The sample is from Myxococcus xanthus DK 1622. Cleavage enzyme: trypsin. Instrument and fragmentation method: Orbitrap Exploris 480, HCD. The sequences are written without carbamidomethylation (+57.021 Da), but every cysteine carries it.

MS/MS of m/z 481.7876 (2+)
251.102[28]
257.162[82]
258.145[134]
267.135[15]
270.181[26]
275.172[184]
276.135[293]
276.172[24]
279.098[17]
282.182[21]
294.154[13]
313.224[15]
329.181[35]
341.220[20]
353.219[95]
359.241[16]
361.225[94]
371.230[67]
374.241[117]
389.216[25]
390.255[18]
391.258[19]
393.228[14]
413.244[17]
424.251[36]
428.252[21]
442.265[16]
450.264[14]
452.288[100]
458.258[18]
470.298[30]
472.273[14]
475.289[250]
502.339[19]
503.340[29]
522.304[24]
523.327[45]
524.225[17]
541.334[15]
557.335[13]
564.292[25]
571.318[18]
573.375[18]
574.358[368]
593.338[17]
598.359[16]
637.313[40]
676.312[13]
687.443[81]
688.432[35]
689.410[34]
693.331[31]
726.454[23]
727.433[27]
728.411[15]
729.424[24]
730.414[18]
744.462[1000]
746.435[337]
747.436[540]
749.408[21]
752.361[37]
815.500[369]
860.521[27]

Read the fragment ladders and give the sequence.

In neutral form, the 2+ precursor at m/z 481.7876 has a mass of 961.561 Da.

y series from the C-terminal end, starting value H2O + H+ (19.018):
y2 275.172: +256.154 = a gap (could be K + Q, in either order)
y3 374.241: +99.069 = V
y4 475.289: +101.048 = T
y5 574.358: +99.069 = V
y6 687.443: +113.085 = L/I
y7 744.462: +57.019 = G
y8 815.500: +71.038 = A
Subtracting the last y ion from MH+: 147.07 = F

b ladder from the N-terminus, baseline proton = 1.007:
b(n) 276.135: +275.128 = a gap (could be F + Q, or K + M(+15.99), in either order)
b(n) 389.216: +113.081 = L/I

Reading, N- to C-terminus: FAGLVTV[256.154 Da] (unresolved stretches are given as masses). Leu and Ile weigh the same, so both are written L.

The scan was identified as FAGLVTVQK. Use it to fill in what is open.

QK accounts for the 256.154 gap (calc. 256.154).
The peptide's calculated mass is 961.560 Da.

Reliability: confident
Fragment annotation:
275.172 → y2
374.241 → y3
475.289 → y4
574.358 → y5
687.443 → y6
744.462 → y7
815.500 → y8
276.135 → b3
389.216 → b4
257.162 → y2-H2O
258.145 → y2-NH3
458.258 → y4-NH3
557.335 → y5-NH3
726.454 → y7-H2O
727.433 → y7-NH3
361.225 → a4
270.181 → internal GLV
329.181 → internal TVQ
341.220 → internal AGLV
371.230 → internal GLVT
428.252 → internal VTVQ